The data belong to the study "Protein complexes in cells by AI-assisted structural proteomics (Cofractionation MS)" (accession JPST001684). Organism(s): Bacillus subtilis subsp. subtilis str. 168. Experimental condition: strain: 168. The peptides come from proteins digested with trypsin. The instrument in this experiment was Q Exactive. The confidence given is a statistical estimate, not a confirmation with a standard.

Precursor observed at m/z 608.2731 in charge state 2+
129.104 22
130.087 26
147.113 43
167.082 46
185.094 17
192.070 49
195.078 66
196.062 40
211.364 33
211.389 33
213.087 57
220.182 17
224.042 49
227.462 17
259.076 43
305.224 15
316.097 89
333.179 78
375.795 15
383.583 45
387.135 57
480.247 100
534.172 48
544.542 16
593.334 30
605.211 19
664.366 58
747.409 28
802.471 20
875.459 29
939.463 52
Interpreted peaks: 147.113 [y1 +K] | 333.179 [y3 +GE] | 480.247 [y4 +F] | 593.334 [y5 +L] | 664.366 [y6 +A] | 939.463 [y9 +GAM[Oxidation]] | 129.104 [y1-H2O] | 130.087 [y1-NH3] | 747.409 [y7-CH4SO] | 875.459 [y9-CH4SO] | 213.087 [b2-CH4SO] | 259.076 [b2-H2O] | 316.097 [b3-H2O] | 387.135 [b4-H2O] | 534.172 [b5-H2O] | 605.211 [b6-H2O]
ID: EM[Oxidation]GAM[Oxidation]ALFGEK (99%)
Calculated mass: 1214.5311 Da
Precursor mass error: +0.4 ppm
Backbone bonds with an ion: 6 of 10
From protein: Alanine--tRNA ligase (alaS, O34526)
Protein positions: 640-650
Organism: Bacillus subtilis
Residues the ladder does not order: E1-M2, G3-M5, G9-E10